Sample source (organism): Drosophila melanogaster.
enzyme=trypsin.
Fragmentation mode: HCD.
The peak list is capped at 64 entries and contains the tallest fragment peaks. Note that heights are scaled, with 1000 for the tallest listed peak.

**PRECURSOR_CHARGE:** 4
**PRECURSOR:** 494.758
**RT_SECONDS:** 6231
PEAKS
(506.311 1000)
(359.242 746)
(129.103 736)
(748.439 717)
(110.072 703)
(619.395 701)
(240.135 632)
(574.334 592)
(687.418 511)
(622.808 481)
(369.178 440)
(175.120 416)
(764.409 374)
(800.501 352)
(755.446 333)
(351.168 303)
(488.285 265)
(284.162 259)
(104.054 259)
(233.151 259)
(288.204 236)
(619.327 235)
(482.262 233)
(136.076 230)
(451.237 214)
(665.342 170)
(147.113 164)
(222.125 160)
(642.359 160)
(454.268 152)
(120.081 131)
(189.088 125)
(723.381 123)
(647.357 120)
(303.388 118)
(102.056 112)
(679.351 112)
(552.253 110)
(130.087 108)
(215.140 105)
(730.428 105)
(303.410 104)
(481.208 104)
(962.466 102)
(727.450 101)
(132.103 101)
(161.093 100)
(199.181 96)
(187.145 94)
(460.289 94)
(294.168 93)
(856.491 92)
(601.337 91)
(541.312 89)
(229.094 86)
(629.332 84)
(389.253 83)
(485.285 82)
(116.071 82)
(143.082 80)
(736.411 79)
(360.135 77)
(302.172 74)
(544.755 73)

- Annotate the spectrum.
  147.113 y1 +K, 488.285 y4 +NNI, 619.327 y5 +M, 962.466 y8 +DDL, 294.168 b2 +RH, 552.253 b4 +EE, 665.342 b5 +I, 764.409 b6 +V, 451.237 b7^2+ +H, 622.808 b10^2+ +IDD, 679.351 b11^2+ +L, 129.103 y1-H2O, 130.087 y1-NH3, 736.411 a6, 360.135 MNN internal, 481.208 HIDD internal, 102.056 immonium E, 104.054 immonium M, 110.072 immonium H

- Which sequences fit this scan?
  1. RHEEIVHIDDLMNNIK	99%